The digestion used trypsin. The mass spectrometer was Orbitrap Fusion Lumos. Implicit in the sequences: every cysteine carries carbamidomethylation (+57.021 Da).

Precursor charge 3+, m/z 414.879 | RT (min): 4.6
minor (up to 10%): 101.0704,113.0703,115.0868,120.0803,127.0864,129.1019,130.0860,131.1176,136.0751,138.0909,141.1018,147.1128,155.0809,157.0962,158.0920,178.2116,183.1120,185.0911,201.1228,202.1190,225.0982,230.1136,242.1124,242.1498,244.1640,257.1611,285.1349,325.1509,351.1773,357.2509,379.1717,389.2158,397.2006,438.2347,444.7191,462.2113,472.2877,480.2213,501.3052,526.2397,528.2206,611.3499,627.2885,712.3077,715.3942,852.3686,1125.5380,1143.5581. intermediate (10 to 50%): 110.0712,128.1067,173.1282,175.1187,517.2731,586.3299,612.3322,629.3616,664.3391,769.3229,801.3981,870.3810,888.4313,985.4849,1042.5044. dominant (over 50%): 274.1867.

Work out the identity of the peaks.
175.1187 y1 +R; 274.1867 y2 +V; 389.2158 y3 +D; 517.2731 y4 +Q; 664.3391 y5 +F; 801.3981 y6 +H; 888.4313 y7 +S; 444.7191 y7(2+); 985.4849 y8 +P; 1042.5044 y9 +G; 1143.5581 y10 +T; 201.1228 b2 +VT; 158.0920 y1-NH3; 257.1611 y2-NH3; 1125.5380 y10-H2O; 183.1120 b2-H2O; 526.2397 b10-NH3(2+); 173.1282 a2; 127.0864 internal GP-CO; 155.0809 internal GP; 157.0962 internal PS-CO; 185.0911 internal PS; 225.0982 internal SH; 242.1124 internal GPS; 285.1349 internal HF; 379.1717 internal GPSH; 528.2206 internal HFQD; 712.3077 internal PSHFQD; 101.0704 Q immonium; 110.0712 H immonium; 120.0803 F immonium

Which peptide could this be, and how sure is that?
VTGPSHFQDVR
ID confidence: 99%
Competing matches: none

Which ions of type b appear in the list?
b2.

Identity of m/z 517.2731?
m/z 517.2731 = y4; the last 4 residues (QDVR), charge 1+.